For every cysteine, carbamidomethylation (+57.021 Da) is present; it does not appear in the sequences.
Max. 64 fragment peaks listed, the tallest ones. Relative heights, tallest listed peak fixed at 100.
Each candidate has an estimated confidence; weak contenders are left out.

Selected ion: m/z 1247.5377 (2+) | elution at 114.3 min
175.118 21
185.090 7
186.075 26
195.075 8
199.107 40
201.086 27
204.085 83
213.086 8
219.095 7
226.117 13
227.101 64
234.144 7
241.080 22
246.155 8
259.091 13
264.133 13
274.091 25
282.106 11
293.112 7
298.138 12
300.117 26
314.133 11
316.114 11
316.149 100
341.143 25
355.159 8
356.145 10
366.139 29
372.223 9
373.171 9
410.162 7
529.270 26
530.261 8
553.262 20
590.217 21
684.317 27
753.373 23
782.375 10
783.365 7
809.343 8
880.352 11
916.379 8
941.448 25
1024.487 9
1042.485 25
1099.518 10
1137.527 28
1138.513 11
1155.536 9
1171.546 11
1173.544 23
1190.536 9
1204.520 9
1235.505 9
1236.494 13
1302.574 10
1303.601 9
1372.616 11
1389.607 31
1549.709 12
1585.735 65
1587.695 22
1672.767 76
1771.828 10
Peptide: QSS(ph)PDQVSPVSEMTSTSLYQDK, probability 70%; QS(ph)SPDQVSPVSEMTSTSLYQDK, probability 15%
The doubt is over which residue is modified.
Ion assignments (best match):
  298.138 internal VSE-H2O
  316.149 internal VSE
  341.143 internal PDQ
  373.171 y3-NH3
  553.262 y4
  753.373 y6
  941.448 y8
  1024.487 y9-H2O
  1042.485 y9
  1155.536 y10-H2O
  1173.544 y10
  1302.574 y11
  1389.607 y12
  1585.735 y14
  1672.767 y15
  1771.828 y16

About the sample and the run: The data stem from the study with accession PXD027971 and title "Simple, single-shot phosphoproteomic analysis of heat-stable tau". Species listed for the study: Macaca mulatta and Rattus norvegicus. Sample details: material: dorsolateral prefrontal cortex; time: 7 years of age; age group: young; extract: heat-stable fraction, TiO2 phosphopeptide enrichment. Protein digestion was performed with trypsin. The measurements were made on Q Exactive.